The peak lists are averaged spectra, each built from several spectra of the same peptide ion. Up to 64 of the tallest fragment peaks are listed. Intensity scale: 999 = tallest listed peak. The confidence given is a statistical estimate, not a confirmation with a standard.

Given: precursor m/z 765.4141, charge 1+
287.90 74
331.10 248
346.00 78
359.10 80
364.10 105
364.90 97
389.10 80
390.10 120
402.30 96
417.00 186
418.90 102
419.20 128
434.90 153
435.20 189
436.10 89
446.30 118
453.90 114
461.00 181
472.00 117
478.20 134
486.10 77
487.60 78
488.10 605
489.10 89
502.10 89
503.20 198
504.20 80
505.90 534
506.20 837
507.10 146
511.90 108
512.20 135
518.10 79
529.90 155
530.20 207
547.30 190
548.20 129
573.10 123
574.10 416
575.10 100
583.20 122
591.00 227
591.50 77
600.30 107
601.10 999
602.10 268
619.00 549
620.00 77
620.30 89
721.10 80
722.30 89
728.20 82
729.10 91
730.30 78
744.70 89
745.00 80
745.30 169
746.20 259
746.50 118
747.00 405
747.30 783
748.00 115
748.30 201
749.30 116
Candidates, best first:
1. AFTDAIK (prob. 98%)
Bond coverage: 3 of 6
Protein: Iron uptake system component EfeO (efeO, P0AB24)
Taxon: Escherichia coli
Residues the ladder does not order: A1-D4
Annotated peaks:
  601.10 b6-H2O
  506.20 b5
  747.30 parent-H2O
  488.10 b5-H2O
  619.00 b6
  602.10 b6-H2O isotope
  331.10 y3
  435.20 b4
  417.00 b4-H2O
  507.10 b5 isotope
  489.10 b5-H2O isotope
  620.00 b6 isotope

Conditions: Organism: Escherichia coli. Fragmentation: CID. Fragment masses are of low resolution, good to about 0.5 m/z.